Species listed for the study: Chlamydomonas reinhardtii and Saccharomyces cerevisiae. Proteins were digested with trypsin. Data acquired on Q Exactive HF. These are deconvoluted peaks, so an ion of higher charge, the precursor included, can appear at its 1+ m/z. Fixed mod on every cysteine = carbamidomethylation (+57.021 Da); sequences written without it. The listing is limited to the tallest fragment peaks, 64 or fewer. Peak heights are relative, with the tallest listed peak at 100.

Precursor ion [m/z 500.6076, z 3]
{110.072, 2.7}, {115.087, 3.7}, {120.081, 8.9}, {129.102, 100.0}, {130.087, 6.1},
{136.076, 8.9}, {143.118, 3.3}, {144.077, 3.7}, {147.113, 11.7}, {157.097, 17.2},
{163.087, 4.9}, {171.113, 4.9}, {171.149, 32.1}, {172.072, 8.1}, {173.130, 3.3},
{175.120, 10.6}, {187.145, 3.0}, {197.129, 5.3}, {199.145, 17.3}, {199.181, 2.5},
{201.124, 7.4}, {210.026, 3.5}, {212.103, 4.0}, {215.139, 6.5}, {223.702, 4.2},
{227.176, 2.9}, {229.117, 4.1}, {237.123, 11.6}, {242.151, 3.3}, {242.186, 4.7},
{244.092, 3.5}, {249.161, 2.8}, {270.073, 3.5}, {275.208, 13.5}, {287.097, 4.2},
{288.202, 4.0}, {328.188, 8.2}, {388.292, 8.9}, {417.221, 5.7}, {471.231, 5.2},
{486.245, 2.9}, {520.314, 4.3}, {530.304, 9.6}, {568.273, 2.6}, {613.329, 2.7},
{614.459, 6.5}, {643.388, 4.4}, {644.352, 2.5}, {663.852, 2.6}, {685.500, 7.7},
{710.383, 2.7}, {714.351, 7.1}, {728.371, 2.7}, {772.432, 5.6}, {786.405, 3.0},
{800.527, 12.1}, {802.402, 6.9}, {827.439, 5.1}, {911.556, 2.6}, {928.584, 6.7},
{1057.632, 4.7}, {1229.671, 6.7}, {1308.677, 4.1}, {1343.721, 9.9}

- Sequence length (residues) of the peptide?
  Its length is 14 residues.

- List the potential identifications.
  GVNGDEQDAILLKK 99%

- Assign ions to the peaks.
  y1 (147.113), y2 (275.208), y3 (388.292), y5 (614.459), y6 (685.500), y7 (800.527), y8 (928.584), y9 (1057.632), y11 (1229.671), y12 (1343.721), b2 (157.097), y1-NH3 (130.087), y8-NH3 (911.556), y9-H2O^2 (520.314), y12-NH3^2 (663.852), a2 (129.102), internal NG-CO (144.077), internal NG (172.072), internal IL-CO (199.181), internal IL (227.176), internal LK (242.186), internal QD (244.092), internal NGD (287.097)